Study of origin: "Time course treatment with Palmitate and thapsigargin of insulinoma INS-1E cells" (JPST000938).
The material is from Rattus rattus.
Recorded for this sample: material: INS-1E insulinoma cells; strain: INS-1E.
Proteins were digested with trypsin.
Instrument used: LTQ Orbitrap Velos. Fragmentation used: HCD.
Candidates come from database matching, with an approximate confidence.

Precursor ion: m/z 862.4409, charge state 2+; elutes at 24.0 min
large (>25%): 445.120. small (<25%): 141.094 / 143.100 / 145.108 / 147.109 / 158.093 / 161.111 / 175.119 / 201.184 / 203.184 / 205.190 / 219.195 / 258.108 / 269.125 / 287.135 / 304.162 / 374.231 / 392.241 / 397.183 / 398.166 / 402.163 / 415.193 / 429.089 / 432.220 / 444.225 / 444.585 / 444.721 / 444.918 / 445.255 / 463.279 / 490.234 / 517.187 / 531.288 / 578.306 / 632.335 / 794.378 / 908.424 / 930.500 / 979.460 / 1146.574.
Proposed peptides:
#1 [+304.2054]-SADSENALTVQER (99%)
Calculated monoisotopic mass: 1722.8691 Da
Precursor mass error: -1.1 ppm
Intensity explained: 31%
Cleavages seen: 11 of 12
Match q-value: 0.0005
Protein match: mitogen-activated protein kinase kinase kinase (Map3k3, A6HK01)
Identified fragments: y1 = 175.119, b3 = 578.306, b1 = 392.241, b6 = 908.424, y10 = 1146.574, y1-NH3 = 158.093, y8 = 930.500, b7 = 979.460, b5 = 794.378, y3-NH3 = 415.193, y4 = 531.288, y5 = 632.335, y3 = 432.220, internal-SENA = 402.163, y2-NH3 = 287.135, b2 = 463.279, y2 = 304.162